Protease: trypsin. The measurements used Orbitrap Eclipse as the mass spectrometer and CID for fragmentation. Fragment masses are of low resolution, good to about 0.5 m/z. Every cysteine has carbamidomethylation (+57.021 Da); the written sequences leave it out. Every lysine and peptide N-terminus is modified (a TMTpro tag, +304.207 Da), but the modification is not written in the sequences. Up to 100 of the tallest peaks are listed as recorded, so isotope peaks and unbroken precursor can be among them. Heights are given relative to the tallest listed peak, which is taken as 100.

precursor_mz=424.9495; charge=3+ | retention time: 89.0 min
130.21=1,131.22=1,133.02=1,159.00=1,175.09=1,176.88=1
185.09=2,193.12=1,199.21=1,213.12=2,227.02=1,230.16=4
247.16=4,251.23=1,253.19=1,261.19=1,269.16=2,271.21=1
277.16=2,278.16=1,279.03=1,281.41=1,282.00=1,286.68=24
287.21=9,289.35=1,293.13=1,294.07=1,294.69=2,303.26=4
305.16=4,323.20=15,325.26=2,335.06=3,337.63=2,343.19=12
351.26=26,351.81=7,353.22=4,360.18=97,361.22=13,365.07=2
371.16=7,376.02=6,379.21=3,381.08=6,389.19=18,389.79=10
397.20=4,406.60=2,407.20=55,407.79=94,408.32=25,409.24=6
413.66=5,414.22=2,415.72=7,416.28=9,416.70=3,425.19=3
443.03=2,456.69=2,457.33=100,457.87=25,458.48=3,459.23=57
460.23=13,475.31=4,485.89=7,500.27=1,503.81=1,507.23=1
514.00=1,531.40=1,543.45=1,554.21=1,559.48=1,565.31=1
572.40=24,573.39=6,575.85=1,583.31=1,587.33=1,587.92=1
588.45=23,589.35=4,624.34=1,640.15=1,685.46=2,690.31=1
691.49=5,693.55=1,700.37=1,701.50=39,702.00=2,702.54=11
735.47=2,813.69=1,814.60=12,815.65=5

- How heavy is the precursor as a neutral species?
  Neutral mass = 3 × (m/z − 1.00728) = 1271.827 Da.

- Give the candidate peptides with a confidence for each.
  GLLILVGQR - 0.99

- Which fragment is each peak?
  303.26 y2, 360.18 y3, 459.23 y4, 230.16 y4++, 572.40 y5, 286.68 y5++, 685.46 y6, 475.31 b2, 588.45 b3, 701.50 b4, 351.26 b4++, 814.60 b5, 407.79 b5++, 485.89 b7++, 343.19 y3-NH3 or y6++, 457.33 b6++ or b2-H2O, 361.22 y3 M+1, 460.23 y4 M+1, 573.39 y5 M+1, 589.35 b3 M+1, 815.65 b5 M+1

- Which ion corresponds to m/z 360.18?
  The signal at m/z 360.18 corresponds to y3, namely the last 3 residues (GQR), charge 1+.